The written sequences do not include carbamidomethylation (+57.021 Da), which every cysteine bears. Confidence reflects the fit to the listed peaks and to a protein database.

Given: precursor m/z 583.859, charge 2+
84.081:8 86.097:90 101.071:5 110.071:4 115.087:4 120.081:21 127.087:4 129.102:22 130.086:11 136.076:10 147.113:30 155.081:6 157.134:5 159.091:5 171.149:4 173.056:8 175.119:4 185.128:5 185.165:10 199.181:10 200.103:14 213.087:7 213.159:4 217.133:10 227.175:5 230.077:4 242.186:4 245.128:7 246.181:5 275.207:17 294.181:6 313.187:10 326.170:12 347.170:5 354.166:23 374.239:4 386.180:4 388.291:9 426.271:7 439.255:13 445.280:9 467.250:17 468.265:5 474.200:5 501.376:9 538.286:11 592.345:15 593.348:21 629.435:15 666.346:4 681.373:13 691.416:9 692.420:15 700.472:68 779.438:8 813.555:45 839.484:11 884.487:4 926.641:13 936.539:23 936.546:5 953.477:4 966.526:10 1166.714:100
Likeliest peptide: (pyro)-QEIIAQIIKK (very high)
Formula: C54H95N13O15
Calculated monoisotopic mass: 1165.7071 Da
Intensity explained: 67%
Bonds covered: 8 of 9
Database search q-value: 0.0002
Measured neutral mass: 1165.703 Da
Stretches of unproven order: Q1-E2
Identified fragments:
84.081 8 imm(K-NH3)
86.097 90 imm(L/I)
101.071 5 imm(Q)
110.071 4 ?
115.087 4 ?
120.081 21 ?
127.087 4 ?
129.102 22 y1-H2O
130.086 11 y1-NH3
136.076 10 ?
147.113 30 y1
155.081 6 ?
157.134 5 IA-CO internal
159.091 5 ?
171.149 4 ?
173.056 8 ?
175.119 4 ?
185.128 5 IA internal
185.165 10 ?
199.181 10 II-CO internal
200.103 14 AQ internal
213.087 7 a2
213.159 4 ?
217.133 10 ?
227.175 5 II internal
230.077 4 ?
242.186 4 IK internal
245.128 7 ?
246.181 5 ?
275.207 17 y2
294.181 6 ?
313.187 10 IAQ internal
326.170 12 a3
347.170 5 ?
354.166 23 b3
374.239 4 ?
386.180 4 ?
388.291 9 y3
426.271 7 IIAQ internal
439.255 13 a4
445.280 9 ?
467.250 17 b4
468.265 5 ?
474.200 5 ?
501.376 9 y4
538.286 11 b5
592.345 15 ?
593.348 21 ?
629.435 15 y5
666.346 4 b6
681.373 13 ?
691.416 9 ?
692.420 15 ?
700.472 68 y6
779.438 8 ?
813.555 45 y7
839.484 11 ?
884.487 4 ?
926.641 13 y8
936.539 23 ?
936.546 5 ?
953.477 4 ?
966.526 10 ?
1166.714 100 p

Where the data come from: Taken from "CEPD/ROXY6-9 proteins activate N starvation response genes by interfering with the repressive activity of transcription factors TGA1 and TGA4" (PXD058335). In terms of species, the sample is from Arabidopsis thaliana. Experimental condition: strain: Col-0; material: root; treatment: biotin 150 µM, 1 h; extract: streptavidin pull-down of biotinylated proteins. The digesting enzyme was trypsin. For these measurements the instrument was Q Exactive HF. These are deconvoluted peaks, so an ion of higher charge, the precursor included, can appear at its 1+ m/z.